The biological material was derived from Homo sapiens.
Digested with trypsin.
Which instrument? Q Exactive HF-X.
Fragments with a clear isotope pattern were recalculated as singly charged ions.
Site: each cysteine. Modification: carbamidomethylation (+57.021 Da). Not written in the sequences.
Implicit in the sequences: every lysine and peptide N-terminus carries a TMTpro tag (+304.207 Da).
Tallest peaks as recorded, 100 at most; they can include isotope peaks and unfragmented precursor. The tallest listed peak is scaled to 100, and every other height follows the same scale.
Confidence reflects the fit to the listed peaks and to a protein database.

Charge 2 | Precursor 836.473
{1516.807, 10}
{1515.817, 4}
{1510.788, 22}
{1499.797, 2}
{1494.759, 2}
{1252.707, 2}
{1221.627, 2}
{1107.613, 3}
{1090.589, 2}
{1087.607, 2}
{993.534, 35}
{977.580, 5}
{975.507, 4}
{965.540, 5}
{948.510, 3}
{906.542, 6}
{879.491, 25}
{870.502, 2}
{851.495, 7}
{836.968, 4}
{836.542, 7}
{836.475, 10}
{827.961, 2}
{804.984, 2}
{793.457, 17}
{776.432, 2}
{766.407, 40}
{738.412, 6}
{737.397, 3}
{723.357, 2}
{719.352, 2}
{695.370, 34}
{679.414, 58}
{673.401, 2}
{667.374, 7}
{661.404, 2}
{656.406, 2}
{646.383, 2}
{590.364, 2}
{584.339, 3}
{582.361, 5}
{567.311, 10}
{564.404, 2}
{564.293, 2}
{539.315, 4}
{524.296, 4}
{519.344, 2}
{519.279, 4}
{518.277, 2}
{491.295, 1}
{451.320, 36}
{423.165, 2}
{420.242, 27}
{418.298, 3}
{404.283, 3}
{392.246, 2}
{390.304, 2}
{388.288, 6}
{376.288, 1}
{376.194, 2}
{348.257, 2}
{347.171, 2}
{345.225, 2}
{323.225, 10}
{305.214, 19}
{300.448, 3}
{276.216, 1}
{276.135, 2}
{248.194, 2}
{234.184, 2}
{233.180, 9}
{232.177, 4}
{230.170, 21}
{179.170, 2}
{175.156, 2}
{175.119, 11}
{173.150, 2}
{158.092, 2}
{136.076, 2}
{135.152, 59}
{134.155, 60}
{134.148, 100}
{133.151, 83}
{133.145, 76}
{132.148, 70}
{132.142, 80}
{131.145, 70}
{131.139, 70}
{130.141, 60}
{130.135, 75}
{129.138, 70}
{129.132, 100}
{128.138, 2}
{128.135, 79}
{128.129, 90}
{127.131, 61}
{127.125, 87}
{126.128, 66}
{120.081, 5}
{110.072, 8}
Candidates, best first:
#1 DFQALNPMK, probability 99%
Chemical formula: C63[13C]14H124N14[15N]4O20S
Calculated monoisotopic mass: 1670.9311 Da
Matched intensity: 89%
Bonds covered: 8 of 8
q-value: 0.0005
From protein: Maleylacetoacetate isomerase (GSTZ1, O43708)
Assigned peaks: 451.320 y1 | 582.361 y2 | 679.414 y3 | 793.457 y4 | 906.542 y5 | 977.580 y6 | 1252.707 y8 | 420.242 b1 | 567.311 b2 | 695.370 b3 | 766.407 b4 | 879.491 b5 | 993.534 b6 | 1090.589 b7 | 1221.627 b8 | 661.404 y3-H2O | 776.432 y4-NH3 | 392.246 a1 | 539.315 a2 | 667.374 a3 | 738.412 a4 | 851.495 a5 | 965.540 a6 | 827.961 precursor-NH3²⁺ | 836.475 precursor²⁺ | 276.135 internal FQ | 347.171 internal FQA | 120.081 imm F | 305.214 whole tag | 126.128 reporter | 127.125 reporter | 127.131 reporter | 128.129 reporter | 128.135 reporter | 128.138 reporter | 129.132 reporter | 129.138 reporter | 130.135 reporter | 130.141 reporter | 131.139 reporter | 131.145 reporter | 132.142 reporter | 132.148 reporter | 133.145 reporter | 133.151 reporter | 134.148 reporter | 134.155 reporter | 135.152 reporter